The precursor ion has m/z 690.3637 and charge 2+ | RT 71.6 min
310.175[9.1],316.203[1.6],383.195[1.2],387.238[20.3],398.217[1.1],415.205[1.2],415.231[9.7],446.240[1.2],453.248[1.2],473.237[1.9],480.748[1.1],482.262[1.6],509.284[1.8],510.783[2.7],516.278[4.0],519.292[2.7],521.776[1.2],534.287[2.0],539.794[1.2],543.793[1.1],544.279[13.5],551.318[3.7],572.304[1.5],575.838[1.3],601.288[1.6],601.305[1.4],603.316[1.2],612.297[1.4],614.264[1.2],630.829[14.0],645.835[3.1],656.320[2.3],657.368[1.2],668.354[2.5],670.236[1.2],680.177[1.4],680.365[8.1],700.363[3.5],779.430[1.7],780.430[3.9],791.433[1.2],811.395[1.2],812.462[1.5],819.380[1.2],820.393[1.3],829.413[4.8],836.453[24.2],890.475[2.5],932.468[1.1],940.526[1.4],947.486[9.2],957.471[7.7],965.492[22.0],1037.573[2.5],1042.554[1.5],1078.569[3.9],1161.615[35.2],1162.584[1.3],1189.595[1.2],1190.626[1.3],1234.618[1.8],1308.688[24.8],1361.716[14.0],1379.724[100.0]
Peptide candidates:
1. AFT(-h2o)LEGVEQIYK (good)
Mods: dehydration on T3
Elemental formula: C65H98N14O19
Precursor error: -0.3 ppm
Measured neutral mass: 1378.713 Da
Order taken from the database: Y11-K12
Identified fragments: 310.175 y2+, 383.195 internal T(-h2o)LEG, 387.238 a4+, 415.231 b4+, 473.237 internal FT(-h2o)LE, 534.287 y4-NH3+, 539.794 y9++, 544.279 b5+, 551.318 y4+, 572.304 y10-H2O++, 601.305 b6+, 645.835 y11-H2O++, 680.365 y5+, 700.363 b7+, 779.430 y6+, 811.395 b8-H2O+, 829.413 b8+, 836.453 y7+, 947.486 y8-H2O+, 957.471 b9+, 965.492 y8+, 1078.569 y9+, 1161.615 y10+, 1308.688 y11+, 1379.724 p+

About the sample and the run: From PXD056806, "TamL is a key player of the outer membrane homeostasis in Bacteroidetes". Sample species: Flavobacterium johnsoniae. The sample: medium: CYE medium. Proteolysis was carried out with trypsin. Source instrument: timsTOF Pro.